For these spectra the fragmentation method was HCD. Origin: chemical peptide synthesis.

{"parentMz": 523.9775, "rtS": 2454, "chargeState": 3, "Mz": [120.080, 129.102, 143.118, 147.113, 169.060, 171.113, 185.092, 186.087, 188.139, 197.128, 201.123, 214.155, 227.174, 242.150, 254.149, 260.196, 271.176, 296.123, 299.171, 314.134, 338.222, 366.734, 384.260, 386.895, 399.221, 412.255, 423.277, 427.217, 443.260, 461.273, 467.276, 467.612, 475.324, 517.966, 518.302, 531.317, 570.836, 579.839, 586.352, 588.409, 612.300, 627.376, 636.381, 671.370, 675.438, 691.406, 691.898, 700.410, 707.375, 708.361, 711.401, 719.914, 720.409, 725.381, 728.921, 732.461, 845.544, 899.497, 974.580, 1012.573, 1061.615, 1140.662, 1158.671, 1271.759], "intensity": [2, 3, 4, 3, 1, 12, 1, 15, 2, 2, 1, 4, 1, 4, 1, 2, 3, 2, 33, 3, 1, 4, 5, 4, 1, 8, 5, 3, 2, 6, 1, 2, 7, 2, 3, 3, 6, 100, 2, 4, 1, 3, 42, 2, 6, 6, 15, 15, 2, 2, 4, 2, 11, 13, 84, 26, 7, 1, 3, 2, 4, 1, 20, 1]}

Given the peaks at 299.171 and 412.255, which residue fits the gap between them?
Measured gap 113.084 versus residue mass 113.084: a match to leucine or isoleucine (L/I).

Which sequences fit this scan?
- IGQLPSELGSLSKLK, 99%

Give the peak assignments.
- y1, 147.113
- y2, 260.196
- y4, 475.324
- y5, 588.409
- y6, 675.438
- y6++, 338.222
- y7, 732.461
- y7++, 366.734
- y8, 845.544
- y8++, 423.277
- y9, 974.580
- y10, 1061.615
- y10++, 531.317
- y11, 1158.671
- y11++, 579.839
- y12, 1271.759
- y12++, 636.381
- y13++, 700.410
- y13+++, 467.276
- y14++, 728.921
- b2, 171.113
- b3, 299.171
- b4, 412.255
- b7, 725.381
- y1-H2O, 129.102
- y11-H2O, 1140.662
- y11-H2O++, 570.836
- y12-H2O++, 627.376
- y13-H2O++, 691.406
- y13-NH3++, 691.898
- y14-H2O++, 719.914
- y14-NH3++, 720.409
- b7-H2O, 707.375
- b7-NH3, 708.361
- a2, 143.118
- a3, 271.176
- a4, 384.260
- precursor-NH3+++, 518.302
- PS internal, 185.092
- GQ internal, 186.087
- SL internal, 201.123
- QL-CO internal, 214.155
- QL internal, 242.150
- PSE-H2O internal, 296.123
- PSE internal, 314.134
- LPSE internal, 427.217
- y13+++ iso1, 467.612